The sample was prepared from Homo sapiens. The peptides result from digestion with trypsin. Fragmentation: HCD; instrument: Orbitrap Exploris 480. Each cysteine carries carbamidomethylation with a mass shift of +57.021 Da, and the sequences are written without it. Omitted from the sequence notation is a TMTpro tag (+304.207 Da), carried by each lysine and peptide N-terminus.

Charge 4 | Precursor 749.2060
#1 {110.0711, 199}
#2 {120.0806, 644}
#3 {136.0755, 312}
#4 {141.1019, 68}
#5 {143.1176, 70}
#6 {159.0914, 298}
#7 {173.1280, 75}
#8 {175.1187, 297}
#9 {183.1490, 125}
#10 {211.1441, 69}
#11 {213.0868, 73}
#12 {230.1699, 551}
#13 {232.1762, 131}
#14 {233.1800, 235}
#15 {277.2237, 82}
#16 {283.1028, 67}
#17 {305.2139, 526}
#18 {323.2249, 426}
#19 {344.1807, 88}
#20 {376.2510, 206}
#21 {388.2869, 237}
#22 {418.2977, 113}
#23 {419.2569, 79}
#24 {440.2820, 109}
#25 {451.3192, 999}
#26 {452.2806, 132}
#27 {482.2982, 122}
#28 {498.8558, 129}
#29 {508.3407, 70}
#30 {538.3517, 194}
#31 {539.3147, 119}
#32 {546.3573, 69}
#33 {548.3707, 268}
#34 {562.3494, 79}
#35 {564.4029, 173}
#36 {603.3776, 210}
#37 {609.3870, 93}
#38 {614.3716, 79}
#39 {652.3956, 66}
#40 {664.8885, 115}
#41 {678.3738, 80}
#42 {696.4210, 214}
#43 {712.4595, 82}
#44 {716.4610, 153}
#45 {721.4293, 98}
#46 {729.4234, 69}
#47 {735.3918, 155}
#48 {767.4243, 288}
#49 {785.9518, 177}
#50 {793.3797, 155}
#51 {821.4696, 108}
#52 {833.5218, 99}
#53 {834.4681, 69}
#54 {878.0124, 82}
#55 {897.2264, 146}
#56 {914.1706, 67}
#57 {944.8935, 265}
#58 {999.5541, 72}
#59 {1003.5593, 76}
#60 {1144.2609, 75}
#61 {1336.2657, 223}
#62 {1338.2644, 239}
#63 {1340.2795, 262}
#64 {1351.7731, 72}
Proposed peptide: AYIDKEIEALQDKIK
Est. probability: 0.99
Modifications: only the fixed ones
Formula: C112[13C]28H233N23[15N]8O38
Theoretical neutral mass: 2992.7955 Da
Precursor error: -0.2 ppm
Cleavages seen: 12 of 14
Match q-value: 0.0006
Protein match: Extracellular sulfatase Sulf-1 (SULF1, Q8IWU6)
Fragment assignments:
* 451.3192 = y1
* 564.4029 = y2
* 498.8558 = y3++
* 712.4595 = y7++
* 833.5218 = y9++
* 376.2510 = b1
* 539.3147 = b2
* 652.3956 = b3
* 767.4243 = b4
* 664.8885 = b6++
* 721.4293 = b7++
* 785.9518 = b8++
* 821.4696 = b9++
* 878.0124 = b10++
* 999.5541 = b12++
* 136.0755 = imm Y
* 305.2139 = tag ion